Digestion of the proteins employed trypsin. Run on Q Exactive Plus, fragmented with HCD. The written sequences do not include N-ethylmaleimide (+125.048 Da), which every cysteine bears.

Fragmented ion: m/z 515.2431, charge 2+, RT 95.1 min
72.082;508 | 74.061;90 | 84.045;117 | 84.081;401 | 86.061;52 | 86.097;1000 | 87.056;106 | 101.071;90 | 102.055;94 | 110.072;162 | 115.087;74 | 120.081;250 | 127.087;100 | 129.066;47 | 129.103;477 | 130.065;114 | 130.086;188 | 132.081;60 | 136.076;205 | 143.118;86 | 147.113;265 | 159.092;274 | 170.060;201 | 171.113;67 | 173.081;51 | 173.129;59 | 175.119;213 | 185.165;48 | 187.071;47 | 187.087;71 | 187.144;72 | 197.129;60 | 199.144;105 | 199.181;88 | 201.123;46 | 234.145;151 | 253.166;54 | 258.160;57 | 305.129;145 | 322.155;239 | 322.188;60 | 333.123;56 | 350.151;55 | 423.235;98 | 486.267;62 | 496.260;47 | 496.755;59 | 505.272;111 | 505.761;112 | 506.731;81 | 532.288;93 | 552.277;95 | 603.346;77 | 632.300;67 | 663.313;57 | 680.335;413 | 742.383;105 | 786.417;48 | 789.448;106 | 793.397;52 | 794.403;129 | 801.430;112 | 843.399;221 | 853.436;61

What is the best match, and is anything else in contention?
WYQETFR
Conf.: 0.99

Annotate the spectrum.
74.06 imm. T, 84.05 imm. E-H2O, 101.07 imm. Q, 102.06 imm. E, 120.08 imm. F, 136.08 imm. Y, 159.09 imm. W, 175.12 y(1), 322.16 a(2), 322.19 y(2), 350.15 b(2), 423.24 y(3), 506.73 prec-NH3++, 552.28 y(4), 663.31 y(5)-NH3, 680.34 y(5), 843.40 y(6)

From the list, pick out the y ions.
y1, y2, y3, y4, y5 and y6.

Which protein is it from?
Polyprenal reductase (CG7840, Q9VLP9), residues 306 to 312.

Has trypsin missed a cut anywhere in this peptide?
It has none.

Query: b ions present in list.
b2.